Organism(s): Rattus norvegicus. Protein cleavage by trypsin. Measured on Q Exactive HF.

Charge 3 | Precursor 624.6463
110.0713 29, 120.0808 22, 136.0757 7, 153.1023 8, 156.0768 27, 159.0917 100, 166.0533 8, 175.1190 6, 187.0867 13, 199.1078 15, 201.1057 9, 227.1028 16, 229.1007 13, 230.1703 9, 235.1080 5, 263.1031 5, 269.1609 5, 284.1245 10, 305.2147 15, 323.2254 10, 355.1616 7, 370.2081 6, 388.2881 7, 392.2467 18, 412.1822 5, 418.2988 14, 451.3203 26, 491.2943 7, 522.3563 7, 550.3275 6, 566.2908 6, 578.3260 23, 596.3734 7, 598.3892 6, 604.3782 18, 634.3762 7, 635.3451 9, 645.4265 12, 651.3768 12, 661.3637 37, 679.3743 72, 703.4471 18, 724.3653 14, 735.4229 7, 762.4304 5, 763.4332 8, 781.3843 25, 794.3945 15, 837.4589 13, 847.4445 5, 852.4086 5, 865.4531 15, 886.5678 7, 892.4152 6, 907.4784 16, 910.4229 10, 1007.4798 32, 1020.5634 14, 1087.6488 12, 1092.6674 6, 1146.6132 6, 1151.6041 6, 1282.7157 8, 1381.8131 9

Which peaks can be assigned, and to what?
156.0768 y1; 269.1609 y2; 370.2081 y3; 724.3653 y6; 781.3843 y7; 910.4229 y8; 1007.4798 y9; 392.2467 b1; 578.3260 b2; 679.3743 b3; 865.4531 b4; 892.4152 y8-H2O; 661.3637 b3-H2O; 847.4445 b4-H2O; 550.3275 a2; 651.3768 a3; 837.4589 a4; 199.1078 internal PE-CO; 227.1028 internal PE; 284.1245 internal PEG; 355.1616 internal PEQ; 412.1822 internal GPEQ; 110.0713 immonium H; 159.0917 immonium W; 305.2147 cleaved tag

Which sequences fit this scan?
[TMTpro]-SWTWPEGPEQTLH
Confidence: very strong, 99%

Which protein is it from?
Intercellular adhesion molecule 5 (Icam5, D4A435), residues 418 to 430.

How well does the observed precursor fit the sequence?
The computed m/z is 624.6464; the error is therefore -0.2 ppm.